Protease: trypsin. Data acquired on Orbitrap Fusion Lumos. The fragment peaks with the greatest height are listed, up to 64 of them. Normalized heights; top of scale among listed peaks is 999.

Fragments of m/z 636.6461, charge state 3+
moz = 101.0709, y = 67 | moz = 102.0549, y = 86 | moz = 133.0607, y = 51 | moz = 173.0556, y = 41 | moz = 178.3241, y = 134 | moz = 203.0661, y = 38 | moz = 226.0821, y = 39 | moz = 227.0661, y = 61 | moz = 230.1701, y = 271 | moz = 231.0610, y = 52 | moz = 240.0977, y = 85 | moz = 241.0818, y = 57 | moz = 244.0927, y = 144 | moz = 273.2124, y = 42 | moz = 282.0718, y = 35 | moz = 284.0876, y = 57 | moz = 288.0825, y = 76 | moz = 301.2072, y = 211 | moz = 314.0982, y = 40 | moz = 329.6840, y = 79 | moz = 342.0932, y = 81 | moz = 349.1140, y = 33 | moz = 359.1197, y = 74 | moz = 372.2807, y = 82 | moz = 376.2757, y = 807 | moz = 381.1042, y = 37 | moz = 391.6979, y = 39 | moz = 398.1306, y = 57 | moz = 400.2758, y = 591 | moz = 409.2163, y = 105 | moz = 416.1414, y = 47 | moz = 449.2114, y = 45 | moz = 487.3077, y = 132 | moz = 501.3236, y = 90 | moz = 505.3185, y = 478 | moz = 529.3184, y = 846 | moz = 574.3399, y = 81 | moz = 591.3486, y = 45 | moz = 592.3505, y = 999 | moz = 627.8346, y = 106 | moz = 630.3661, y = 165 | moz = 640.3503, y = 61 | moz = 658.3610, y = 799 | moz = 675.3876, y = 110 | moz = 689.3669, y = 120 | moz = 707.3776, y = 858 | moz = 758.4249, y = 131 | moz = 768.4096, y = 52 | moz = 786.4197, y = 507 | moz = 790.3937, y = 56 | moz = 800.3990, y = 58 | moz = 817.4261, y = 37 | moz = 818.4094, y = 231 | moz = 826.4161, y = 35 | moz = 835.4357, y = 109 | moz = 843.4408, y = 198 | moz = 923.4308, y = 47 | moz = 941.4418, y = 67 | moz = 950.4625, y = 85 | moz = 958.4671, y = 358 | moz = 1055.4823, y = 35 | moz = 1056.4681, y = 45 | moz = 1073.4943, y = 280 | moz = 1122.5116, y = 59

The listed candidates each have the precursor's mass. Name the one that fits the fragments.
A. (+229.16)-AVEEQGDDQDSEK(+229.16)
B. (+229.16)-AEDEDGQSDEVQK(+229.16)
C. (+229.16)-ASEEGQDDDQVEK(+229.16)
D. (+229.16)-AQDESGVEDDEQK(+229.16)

(+229.16)-AVEEQGDDQDSEK(+229.16), candidate A.

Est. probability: 0.99
Fragment annotation:
ion	m/z
y1	376.28
y2	505.32
y3	592.35
y4	707.38
y5	835.44
y6	950.46
y8	1122.51
b1	301.21
b2	400.28
b3	529.32
b4	658.36
b5	786.42
b6	843.44
b7	958.47
b8	1073.49
y2-18	487.31
y3-18	574.34
y4-18	689.37
y5-18	817.43
y5-17	818.41
y5-18^2+	409.22
b4-18	640.35
b5-18	768.41
b6-17	826.42
b7-17	941.44
b8-18	1055.48
b8-17	1056.47
a1	273.21
a2	372.28
a3	501.32
a4	630.37
a5	758.42
GD internal	173.06
DS internal	203.07
DD internal	231.06
DQ internal	244.09
GDD internal	288.08
DDQ internal	359.12
QGDD internal	416.14
immonium Q	101.07
immonium E	102.05
tag ion	230.17